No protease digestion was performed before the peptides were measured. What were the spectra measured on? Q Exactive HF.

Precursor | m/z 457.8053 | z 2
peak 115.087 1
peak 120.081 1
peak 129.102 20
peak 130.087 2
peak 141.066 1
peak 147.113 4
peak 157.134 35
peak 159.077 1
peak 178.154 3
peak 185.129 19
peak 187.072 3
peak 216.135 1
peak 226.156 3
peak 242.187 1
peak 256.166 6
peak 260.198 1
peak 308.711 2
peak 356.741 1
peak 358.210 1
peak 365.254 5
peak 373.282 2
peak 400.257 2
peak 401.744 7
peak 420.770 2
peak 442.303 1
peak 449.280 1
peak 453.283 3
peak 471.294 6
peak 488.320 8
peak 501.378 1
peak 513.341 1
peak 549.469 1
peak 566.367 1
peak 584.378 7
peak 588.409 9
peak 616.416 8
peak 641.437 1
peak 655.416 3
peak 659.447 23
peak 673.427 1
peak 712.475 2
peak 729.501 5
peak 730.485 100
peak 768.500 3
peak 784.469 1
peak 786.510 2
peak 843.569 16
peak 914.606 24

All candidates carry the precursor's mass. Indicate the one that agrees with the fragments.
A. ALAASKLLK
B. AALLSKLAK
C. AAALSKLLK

Answer: A
Matched b and y fragment ions: 12 for A, 6 for B and 8 for C.

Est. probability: 99%
Identified fragments:
| m/z | ion |
|---|---|
| 147.113 | y1 +K |
| 260.198 | y2 +L |
| 373.282 | y3 +L |
| 501.378 | y4 +K |
| 588.409 | y5 +S |
| 659.447 | y6 +A |
| 730.485 | y7 +A |
| 843.569 | y8 +L |
| 185.129 | b2 +AL |
| 256.166 | b3 +A |
| 655.416 | b7 |
| 768.500 | b8 +L |
| 129.102 | y1-H2O |
| 130.087 | y1-NH3 |
| 242.187 | y2-H2O |
| 641.437 | y6-H2O |
| 712.475 | y7-H2O |
| 356.741 | y7-H2O^2 |
| 157.134 | a2 |
| 914.606 | parent |
| 141.066 | internal AS-H2O |
| 159.077 | internal AS |
| 216.135 | internal SK |
| 358.210 | internal AASK |
| 400.257 | internal ASKL |
| 442.303 | internal SKLL |